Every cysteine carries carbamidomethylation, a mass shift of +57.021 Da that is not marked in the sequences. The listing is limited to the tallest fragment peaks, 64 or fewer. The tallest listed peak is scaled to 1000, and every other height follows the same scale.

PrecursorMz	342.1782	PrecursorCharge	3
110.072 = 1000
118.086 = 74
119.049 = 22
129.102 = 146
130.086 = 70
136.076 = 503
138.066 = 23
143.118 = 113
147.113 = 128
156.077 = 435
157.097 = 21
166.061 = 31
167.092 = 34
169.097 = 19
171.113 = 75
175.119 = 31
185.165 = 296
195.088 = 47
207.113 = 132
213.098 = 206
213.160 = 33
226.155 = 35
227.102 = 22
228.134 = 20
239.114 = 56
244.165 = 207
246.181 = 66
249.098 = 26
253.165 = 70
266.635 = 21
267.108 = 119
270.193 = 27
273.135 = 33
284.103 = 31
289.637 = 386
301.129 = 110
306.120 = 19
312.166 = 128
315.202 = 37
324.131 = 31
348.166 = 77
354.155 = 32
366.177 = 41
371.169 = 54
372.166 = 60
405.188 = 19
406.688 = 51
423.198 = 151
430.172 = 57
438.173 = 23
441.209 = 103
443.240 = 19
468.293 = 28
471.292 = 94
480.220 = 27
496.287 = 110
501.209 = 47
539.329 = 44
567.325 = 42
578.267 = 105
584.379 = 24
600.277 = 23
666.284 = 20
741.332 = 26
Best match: IVAYHEVGH
Estimated probability: 0.99
PTMs: none | Theoretical neutral mass: 1023.5138 Da | Mass error: -1.0 ppm | Cleavages seen: 7 of 8 | Residues whose order the peaks leave open: I1-V2
Labelled peaks:
m/z 110.072: immonium H
m/z 129.102: internal-VG-CO
m/z 136.076: immonium Y
m/z 138.066: y1-H2O
m/z 143.118: internal-VA-CO
m/z 156.077: y1
m/z 157.097: internal-VG
m/z 171.113: internal-VA
m/z 185.165: a2
m/z 195.088: y2-H2O
m/z 213.098: y2
m/z 213.160: b2
m/z 239.114: internal-HE-CO
m/z 249.098: internal-HE-H2O
m/z 267.108: internal-HE
m/z 273.135: internal-YH-CO
m/z 289.637: y5++
m/z 301.129: internal-YH
m/z 312.166: y3
m/z 348.166: internal-HEV-H2O
m/z 366.177: internal-HEV
m/z 371.169: y6++
m/z 372.166: internal-AYH
m/z 406.688: y7++
m/z 423.198: y4-H2O
m/z 430.172: internal-YHE
m/z 441.209: y4
m/z 501.209: internal-AYHE
m/z 578.267: y5
m/z 741.332: y6

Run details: The specimen is from Synechococcus elongatus PCC 7942 = FACHB-805. Isolated thylakoid membranes digested in-solution with trypsin (Rapigest, ammonium bicarbonate), C18 StageTip desalting; nanoLC-MS/MS on a Q Exactive in data-dependent top-10 mode; label-free quantification in Progenesis QI. Sample details: strain: PCC 7942; material: isolated thylakoid membranes; genotype: wild type; medium: BG11; treatment: growth light (40 µmol photons m-2 s-1); time: 14 days. Enzyme used for proteolysis: trypsin. MS/MS acquired on Q Exactive.